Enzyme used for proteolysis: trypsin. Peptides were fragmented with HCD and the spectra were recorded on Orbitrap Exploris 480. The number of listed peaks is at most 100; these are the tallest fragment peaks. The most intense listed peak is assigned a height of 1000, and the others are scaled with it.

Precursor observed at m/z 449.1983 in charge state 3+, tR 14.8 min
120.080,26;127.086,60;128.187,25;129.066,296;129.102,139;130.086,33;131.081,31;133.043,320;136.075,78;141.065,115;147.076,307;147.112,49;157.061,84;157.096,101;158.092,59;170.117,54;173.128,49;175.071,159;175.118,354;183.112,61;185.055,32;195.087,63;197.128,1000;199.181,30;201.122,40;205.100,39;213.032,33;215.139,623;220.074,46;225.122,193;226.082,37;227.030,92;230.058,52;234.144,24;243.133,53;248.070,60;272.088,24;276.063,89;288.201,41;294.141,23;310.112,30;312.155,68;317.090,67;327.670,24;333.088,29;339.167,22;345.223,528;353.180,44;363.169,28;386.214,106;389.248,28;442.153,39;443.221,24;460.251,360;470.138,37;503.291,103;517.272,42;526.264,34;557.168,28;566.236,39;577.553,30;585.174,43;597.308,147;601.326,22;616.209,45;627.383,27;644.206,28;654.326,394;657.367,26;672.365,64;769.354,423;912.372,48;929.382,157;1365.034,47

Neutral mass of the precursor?
Mass (neutral) 1344.573 Da, computed as (m/z − 1.00728) × 3.

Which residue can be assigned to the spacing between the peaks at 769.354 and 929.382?
That is a gap of 160.028, so it matches cysteine (C) with carbamidomethylation (residue mass 160.031).

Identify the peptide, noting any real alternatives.
ELSSC[+57.0215]DGHDGLR (near certain, 99%)

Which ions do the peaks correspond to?
133.043 imm. C(cam) | 147.076 int. SS-CO | 157.061 int. SS-H2O | 158.092 y1-NH3 | 173.128 int. LS-CO | 175.071 int. SS | 175.118 y1 | 183.112 int. LS-H2O | 195.087 int. GH | 201.122 int. LS | 215.139 a2 | 220.074 int. SC[+57.0215]-CO | 225.122 b2-H2O | 230.058 int. SC[+57.0215]-H2O | 243.133 b2 | 248.070 int. SC[+57.0215] | 276.063 int. C[+57.0215]D | 288.201 y2 | 310.112 int. DGH | 312.155 b3-H2O | 327.670 y6++ | 333.088 int. C[+57.0215]DG | 345.223 y3 | 443.221 y4-NH3 | 460.251 y4 | 597.308 y5 | 654.326 y6 | 769.354 y7 | 929.382 y8